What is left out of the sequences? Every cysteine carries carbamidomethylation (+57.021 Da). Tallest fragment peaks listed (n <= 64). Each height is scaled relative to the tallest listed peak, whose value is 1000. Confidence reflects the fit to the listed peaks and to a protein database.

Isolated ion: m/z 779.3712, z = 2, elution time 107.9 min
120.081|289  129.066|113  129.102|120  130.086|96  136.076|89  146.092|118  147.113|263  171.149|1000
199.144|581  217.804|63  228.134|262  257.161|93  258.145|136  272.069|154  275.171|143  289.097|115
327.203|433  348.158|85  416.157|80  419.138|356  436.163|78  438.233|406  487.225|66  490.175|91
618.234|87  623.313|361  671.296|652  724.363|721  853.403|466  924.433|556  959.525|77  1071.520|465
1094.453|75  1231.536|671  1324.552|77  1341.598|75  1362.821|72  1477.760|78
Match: VVQCFAETGQYQK (firm, 99%)
Mods: only the fixed ones; Molecular formula: C68H104N18O22S; Calculated mass: 1556.7293 Da; Precursor mass error: -1.0 ppm; Intensity explained: 84%; Backbone bonds with an ion: 10 of 12; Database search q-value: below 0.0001; From protein: Clathrin heavy chain (TRIADDRAFT_51044, B3SAN9); Protein positions: 490-502; Neutral mass: 1556.728 Da; Order not shown by the fragments: G9-Q10
Peak annotations: 147.113 -> y1 | 275.171 -> y2 | 438.233 -> y3 | 623.313 -> y5 | 724.363 -> y6 | 853.403 -> y7 | 924.433 -> y8 | 1071.520 -> y9 | 1231.536 -> y10 | 199.144 -> b2 | 327.203 -> b3 | 129.102 -> y1-H2O | 130.086 -> y1-NH3 | 257.161 -> y2-H2O | 258.145 -> y2-NH3 | 1341.598 -> y11-H2O | 671.296 -> y11-H2O++ | 171.149 -> a2 | 228.134 -> int. VQ | 289.097 -> int. QC | 436.163 -> int. QCF | 120.081 -> imm(F) | 136.076 -> imm(Y)

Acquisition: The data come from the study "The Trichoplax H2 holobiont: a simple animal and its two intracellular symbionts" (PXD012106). Taxon: Trichoplax sp. H2. Sample details: material: whole animals. The digesting enzyme was trypsin. MS instrument: Q Exactive | fragmentation: HCD.